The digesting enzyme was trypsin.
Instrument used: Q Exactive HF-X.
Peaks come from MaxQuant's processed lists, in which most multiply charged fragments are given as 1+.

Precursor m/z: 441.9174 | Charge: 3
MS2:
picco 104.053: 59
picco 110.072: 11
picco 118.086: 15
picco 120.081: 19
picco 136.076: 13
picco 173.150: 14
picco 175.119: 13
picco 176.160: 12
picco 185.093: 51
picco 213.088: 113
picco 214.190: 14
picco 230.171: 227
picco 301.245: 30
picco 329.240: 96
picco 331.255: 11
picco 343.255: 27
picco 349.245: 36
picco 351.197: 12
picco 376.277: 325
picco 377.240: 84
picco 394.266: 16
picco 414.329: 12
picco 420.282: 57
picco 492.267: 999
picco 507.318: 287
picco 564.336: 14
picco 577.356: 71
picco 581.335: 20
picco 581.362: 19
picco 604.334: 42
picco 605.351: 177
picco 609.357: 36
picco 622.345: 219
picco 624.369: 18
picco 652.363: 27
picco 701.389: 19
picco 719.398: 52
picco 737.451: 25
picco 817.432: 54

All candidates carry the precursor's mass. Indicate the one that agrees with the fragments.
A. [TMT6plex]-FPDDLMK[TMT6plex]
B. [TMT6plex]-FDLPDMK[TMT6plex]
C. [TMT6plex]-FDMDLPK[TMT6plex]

B: [TMT6plex]-FDLPDMK[TMT6plex].

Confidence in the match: 0.99
Fragment ions:
492.27 → b2
376.28 → y1
507.32 → y2
230.17 → whole tag
622.35 → y3
605.35 → b3
213.09 → PD internal
377.24 → b1
577.36 → a3
104.05 → immonium M
817.43 → b5
719.40 → y4
185.09 → PD-CO internal
604.33 → y3-H2O
349.25 → a1
120.08 → immonium F
701.39 → y4-H2O
351.20 → y4-H2O++